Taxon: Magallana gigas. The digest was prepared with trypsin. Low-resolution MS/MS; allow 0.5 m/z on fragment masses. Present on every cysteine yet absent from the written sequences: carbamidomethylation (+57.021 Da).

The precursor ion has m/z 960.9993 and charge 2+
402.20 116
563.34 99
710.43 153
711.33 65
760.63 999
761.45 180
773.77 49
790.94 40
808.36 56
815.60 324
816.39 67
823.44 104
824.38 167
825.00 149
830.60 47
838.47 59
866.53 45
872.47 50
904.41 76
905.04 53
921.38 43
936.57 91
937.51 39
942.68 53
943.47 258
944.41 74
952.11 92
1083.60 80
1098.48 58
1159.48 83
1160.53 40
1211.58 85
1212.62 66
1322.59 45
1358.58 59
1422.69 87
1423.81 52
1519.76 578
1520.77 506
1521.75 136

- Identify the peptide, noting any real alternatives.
  ICQPPNQFLLFTDISK
How sure: secure, 99%
Other contenders: -

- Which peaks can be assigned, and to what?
  y13 2+ (760.63), y13 (1519.76), y13 isotope (1520.77), y14-H2O 2+ (815.60), y14 2+ (824.38), y6 or b6 (710.43), b3 (402.20), y7 (823.44), y5 (563.34), precursor-H2O 2+ (952.11), y8 (936.57), y12 (1422.69), y10 or b10 (1211.58), y9 (1083.60), y15 2+ (904.41), b7 (838.47), b11 (1358.58), b9 (1098.48), y12 isotope (1423.81), y8 isotope (937.51)

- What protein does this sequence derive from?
  Low-density lipoprotein receptor-related protein 4 (A0A8W8JX72), residues 330 to 345; number of other genes with the same peptide: 1.

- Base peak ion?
  mz=760.63; ion=y13 2+; description=the last 13 residues (PPNQFLLFTDISK), charge 2+

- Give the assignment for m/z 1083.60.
  The ion observed at m/z 1083.60 is y9. It represents the last 9 residues (FLLFTDISK), charge 1+.

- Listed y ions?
  y5, y7, y8, y9, y12, y13, y14 and y15.